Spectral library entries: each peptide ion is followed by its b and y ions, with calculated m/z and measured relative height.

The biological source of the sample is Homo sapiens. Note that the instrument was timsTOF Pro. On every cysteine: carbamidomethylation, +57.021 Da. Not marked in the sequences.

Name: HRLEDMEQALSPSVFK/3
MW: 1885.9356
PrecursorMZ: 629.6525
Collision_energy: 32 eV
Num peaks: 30
289.171 41 y5^2
294.167 20 b2
294.181 22 y2
326.164 37 b5^2
332.687 32 y6^2
391.684 66 b6^2
393.250 45 y3
407.251 22 b3
456.206 100 b7^2
480.282 20 y4
520.235 76 b8^2
536.294 43 b4
555.753 67 b9^2
577.334 65 y5
612.296 26 b10^2
651.321 90 b5
655.812 49 b11^2
664.366 94 y6
704.338 29 b12^2
777.451 52 y7
782.361 33 b6
797.395 24 y14^2
848.488 82 y8
875.446 23 y15^2
911.404 60 b7
976.546 15 y9
1039.463 6 b8
1105.589 17 y10
1110.500 11 b9
1223.584 15 b10

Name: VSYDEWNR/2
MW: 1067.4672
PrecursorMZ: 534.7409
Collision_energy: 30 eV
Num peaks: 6
289.162 50 y2
475.241 31 y3
604.284 57 y4
719.311 100 y5
882.374 28 y6
969.406 27 y7

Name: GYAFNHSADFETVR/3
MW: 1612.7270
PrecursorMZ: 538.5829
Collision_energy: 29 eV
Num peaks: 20
221.092 15 b2
274.187 11 y2
292.129 11 b3
375.235 20 y3
504.278 30 y4
531.254 46 y9^2
588.276 70 y10^2
651.346 61 y5
661.810 20 y11^2
690.299 5 b6
697.328 81 y12^2
720.315 10 b13^2
766.373 56 y6
777.331 5 b7
837.410 66 y7
848.369 1 b8
924.442 100 y8
963.396 17 b9
1061.501 10 y9
1175.544 8 y10

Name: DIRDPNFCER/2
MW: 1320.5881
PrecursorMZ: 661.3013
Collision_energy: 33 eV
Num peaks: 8
464.192 90 y3
500.246 68 b4
597.299 86 b5
725.304 63 y5
822.356 49 y6
858.410 100 b7
1018.441 73 b8
1093.484 60 y8

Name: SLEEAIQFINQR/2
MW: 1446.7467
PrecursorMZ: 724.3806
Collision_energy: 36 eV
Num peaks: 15
330.166 58 b3
417.220 33 y3
459.209 36 b4
530.246 26 b5
530.305 47 y4
643.330 47 b6
677.373 100 y5
771.388 64 b7
805.432 69 y6
918.457 79 b8
918.516 34 y7
989.553 67 y8
1031.541 35 b9
1118.595 25 y9
1247.638 41 y10

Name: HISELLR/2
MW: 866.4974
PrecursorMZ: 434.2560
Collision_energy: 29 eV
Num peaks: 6
251.150 13 b2
338.182 18 b3
401.287 54 y3
467.225 22 b4
530.330 100 y4
580.309 16 b5

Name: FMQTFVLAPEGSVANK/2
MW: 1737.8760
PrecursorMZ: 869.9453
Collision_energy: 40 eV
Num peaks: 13
407.175 25 b3
508.222 35 b4
575.315 44 y6
655.291 37 b5
754.359 54 b6
801.410 100 y8
867.443 41 b7
872.447 32 y9
938.480 17 b8
985.531 76 y10
1084.600 54 y11
1231.668 24 y12
1332.716 38 y13

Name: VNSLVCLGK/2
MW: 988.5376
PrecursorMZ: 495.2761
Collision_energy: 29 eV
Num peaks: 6
204.134 100 y2
414.235 38 b4
477.249 34 y4
689.401 36 y6
776.433 53 y7
890.476 40 y8

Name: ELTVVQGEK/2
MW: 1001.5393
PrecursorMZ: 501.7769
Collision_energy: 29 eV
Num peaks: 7
243.134 83 b2
333.177 21 y3
461.235 59 y4
560.304 71 y5
659.372 100 y6
760.420 39 y7
873.504 35 y8

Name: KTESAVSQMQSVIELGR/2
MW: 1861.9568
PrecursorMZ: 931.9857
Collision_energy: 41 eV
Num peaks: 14
232.140 41 y2
446.225 22 b4
474.267 100 y4
517.262 68 b5
587.351 72 y5
616.330 67 b6
686.420 44 y6
773.452 96 y7
901.510 43 y8
962.461 53 b9
1247.641 81 y11
1389.704 43 b13
1518.747 15 b14
1688.852 52 b16

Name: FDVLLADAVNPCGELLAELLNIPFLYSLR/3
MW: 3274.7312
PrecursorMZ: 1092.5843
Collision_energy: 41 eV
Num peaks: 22
362.171 35 b3
375.235 15 y3
448.255 22 y7^2
538.298 35 y4
588.339 30 b5
651.382 14 y5
659.376 33 b6
674.903 25 y11^2
774.403 10 b7
798.451 18 y6
831.485 18 y14^2
845.440 22 b8
895.504 100 y7
944.509 15 b9
1008.588 17 y8
1058.552 30 b10
1109.601 21 y19^2
1122.631 43 y9
1166.622 24 y20^2
1235.715 26 y10
1401.249 17 y25^2
1501.699 16 b14

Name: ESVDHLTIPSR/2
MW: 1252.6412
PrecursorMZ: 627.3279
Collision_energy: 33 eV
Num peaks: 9
359.204 28 y3
472.288 43 y4
568.236 51 b5
573.336 100 y5
686.420 34 y6
782.368 27 b7
823.478 20 y7
895.452 16 b8
938.505 50 y8

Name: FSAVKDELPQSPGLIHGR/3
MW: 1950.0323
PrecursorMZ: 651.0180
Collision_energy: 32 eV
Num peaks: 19
369.199 59 y3
405.213 51 b4
482.283 45 y4
494.261 72 b9^2
531.296 78 y10^2
558.290 64 b10^2
595.367 46 y5
601.806 63 b11^2
650.333 29 b12^2
652.389 32 y6
749.442 100 y7
777.378 51 b7
823.455 25 y15^2
836.474 62 y8
858.973 31 y16^2
890.462 76 b8
964.532 32 y9
987.515 23 b9
1061.585 22 y10

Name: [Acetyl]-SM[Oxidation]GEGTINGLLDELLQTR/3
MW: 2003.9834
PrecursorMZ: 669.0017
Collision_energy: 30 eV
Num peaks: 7
404.225 77 y3
517.309 85 y4
630.393 100 y5
759.436 42 y6
874.463 24 y7
987.547 80 y8
1100.631 94 y9